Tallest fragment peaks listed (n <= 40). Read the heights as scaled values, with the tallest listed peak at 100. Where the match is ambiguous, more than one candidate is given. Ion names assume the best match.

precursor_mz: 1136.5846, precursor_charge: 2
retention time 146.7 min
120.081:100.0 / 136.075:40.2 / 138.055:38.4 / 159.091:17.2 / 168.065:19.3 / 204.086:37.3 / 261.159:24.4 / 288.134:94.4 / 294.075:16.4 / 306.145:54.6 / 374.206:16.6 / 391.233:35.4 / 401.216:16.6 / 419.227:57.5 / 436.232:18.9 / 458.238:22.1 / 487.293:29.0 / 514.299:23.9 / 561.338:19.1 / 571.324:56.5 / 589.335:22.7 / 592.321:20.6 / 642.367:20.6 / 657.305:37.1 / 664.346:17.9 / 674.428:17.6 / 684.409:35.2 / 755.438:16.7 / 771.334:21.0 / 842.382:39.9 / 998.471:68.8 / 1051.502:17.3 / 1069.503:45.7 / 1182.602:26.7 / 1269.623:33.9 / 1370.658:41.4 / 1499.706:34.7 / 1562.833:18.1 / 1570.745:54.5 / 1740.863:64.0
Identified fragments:
* 294.075 = y2
* 657.305 = y5
* 771.334 = y6
* 842.382 = y7
* 998.471 = y9
* 1069.503 = y10
* 1182.602 = y11
* 1269.623 = y12
* 1370.658 = y13
* 1499.706 = y14
* 1570.745 = y15
* 1740.863 = y17
* 306.145 = b3
* 419.227 = b4
* 589.335 = b6
* 1051.502 = y10-18
* 288.134 = b3-18
* 401.216 = b4-18
* 514.299 = b5-18
* 571.324 = b6-18
* 684.409 = b7-18
* 755.438 = b8-18
* 391.233 = a4
* 561.338 = a6
* 261.159 = internal-FL
* 436.232 = internal-ANHL
* 120.081 = imm(F)
Ranked matches:
1. GTFLLGLAETSLAGVANHLLDC[Carbamidomethyl] | 0.99
Modifications: carbamidomethylation on C22; Calculated mass: 2271.1569 Da; Matched intensity: 77%; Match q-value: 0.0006; Protein match: Band 3 anion transport protein (Slc4a1, P04919); Location: 131-152

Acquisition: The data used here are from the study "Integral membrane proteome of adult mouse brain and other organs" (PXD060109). Organism: Mus musculus. Recorded for this sample: genotype: wild type; material: spleen; extract: integral membrane fraction (carbonate-extracted); time: adult. Enzymatic digestion was performed using trypsin.